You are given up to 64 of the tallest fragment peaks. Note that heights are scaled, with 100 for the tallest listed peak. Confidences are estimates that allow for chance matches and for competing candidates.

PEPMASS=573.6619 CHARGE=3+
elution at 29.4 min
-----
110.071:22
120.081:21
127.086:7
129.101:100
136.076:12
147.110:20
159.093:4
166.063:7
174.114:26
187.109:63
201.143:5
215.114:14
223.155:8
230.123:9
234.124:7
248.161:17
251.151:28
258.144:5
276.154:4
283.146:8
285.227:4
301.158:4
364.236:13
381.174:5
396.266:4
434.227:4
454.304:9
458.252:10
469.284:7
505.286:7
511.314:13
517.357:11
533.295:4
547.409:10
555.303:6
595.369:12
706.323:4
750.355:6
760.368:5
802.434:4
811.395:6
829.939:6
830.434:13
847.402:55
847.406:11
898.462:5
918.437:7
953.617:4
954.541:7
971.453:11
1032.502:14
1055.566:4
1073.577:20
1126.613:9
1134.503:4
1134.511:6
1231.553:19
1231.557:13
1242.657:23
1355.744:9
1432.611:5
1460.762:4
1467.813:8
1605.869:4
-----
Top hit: LHILPLGKPEFNGQR, 0.99
Mods: none | Neutral mass: 1717.964 Da | Order taken from the database: P5-K8, E10-R15
Peak assignments: 750.355 y(6); 847.406 y(7); 1242.657 y(11); 1355.744 y(12); 1605.869 y(14); 251.151 b(2); 364.236 b(3); 223.155 a(2); 110.071 immonium H; 120.081 immonium F

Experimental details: The enzyme used for digestion was trypsin.